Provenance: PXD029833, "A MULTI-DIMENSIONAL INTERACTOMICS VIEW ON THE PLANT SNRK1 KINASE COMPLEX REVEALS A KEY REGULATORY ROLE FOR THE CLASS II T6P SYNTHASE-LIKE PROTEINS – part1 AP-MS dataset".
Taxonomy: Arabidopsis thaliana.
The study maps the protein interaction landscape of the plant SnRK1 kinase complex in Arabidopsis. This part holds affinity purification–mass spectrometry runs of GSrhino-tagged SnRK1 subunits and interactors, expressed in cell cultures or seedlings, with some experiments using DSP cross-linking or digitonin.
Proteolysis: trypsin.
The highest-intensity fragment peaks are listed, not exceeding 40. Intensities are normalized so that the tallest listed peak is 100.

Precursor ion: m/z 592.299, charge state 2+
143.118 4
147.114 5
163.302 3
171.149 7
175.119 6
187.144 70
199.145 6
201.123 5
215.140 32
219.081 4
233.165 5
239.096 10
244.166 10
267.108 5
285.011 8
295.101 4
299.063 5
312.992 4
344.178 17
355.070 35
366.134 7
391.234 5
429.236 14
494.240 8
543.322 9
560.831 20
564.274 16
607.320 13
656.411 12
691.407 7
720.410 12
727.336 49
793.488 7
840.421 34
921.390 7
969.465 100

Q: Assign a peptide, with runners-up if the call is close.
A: TIEIYSNSTR (confident, 99%)

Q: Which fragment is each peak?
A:
175.12 → y(1)
564.27 → y(5)
727.34 → y(6)
840.42 → y(7)
969.47 → y(8)
215.14 → b(2)
344.18 → b(3)
187.14 → a(2)

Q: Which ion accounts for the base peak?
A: m/z 969.465 corresponds to y(8), i.e. the last 8 residues (EIYSNSTR), charge 1+.

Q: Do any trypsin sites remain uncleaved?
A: None were missed.

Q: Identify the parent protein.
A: Replication factor C subunit 2 (RFC2, Q9CAM7), residues 136 to 145.